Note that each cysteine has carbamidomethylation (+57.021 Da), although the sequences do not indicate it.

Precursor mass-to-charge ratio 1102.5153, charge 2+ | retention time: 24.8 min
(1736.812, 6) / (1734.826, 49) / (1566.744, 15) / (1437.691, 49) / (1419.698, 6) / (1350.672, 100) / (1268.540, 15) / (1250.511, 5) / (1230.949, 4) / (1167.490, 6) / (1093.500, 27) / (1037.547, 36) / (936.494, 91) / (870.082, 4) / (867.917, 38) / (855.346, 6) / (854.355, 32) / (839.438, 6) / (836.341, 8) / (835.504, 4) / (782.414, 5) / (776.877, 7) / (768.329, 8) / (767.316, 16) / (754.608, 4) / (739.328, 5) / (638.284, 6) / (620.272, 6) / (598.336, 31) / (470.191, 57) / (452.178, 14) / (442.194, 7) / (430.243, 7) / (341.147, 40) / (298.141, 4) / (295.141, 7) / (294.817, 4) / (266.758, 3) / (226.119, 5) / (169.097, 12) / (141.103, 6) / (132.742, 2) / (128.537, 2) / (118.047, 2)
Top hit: PAGDEPAESPSETPGPSPAGPTR (confident)
Modifications: none; Formula: C92H142N26O37; Precursor error: +6.0 ppm; Intensity explained: 92%; Taxon: Homo sapiens; Observed mass: 2203.016 Da; Residues whose order the peaks leave open: P1-A2, P6-A7, P10-E12, P16-S17, P18-A19, G20-R23
Peaks accounted for: a2 (141.103), b2 (169.097), b3 (226.119), EPA internal (298.141), b4 (341.147), y4 (430.243), a5 (442.194), b5-H2O (452.178), b5 (470.191), y6 (598.336), b7-H2O (620.272), b7 (638.284), a8 (739.328), b8 (767.316), y8 (782.414), b9-H2O (836.341), y9 (839.438), b9 (854.355), y18^2 (867.917), y10 (936.494), y11 (1037.547), parent-H2O^2 (1093.500), b12 (1167.490), b13-H2O (1250.511), b13 (1268.540), y14 (1350.672), y15-H2O (1419.698), y15 (1437.691), y16 (1566.744), y18 (1734.826)

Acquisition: Species sampled: Homo sapiens. The technique used to fragment the peptides was HCD.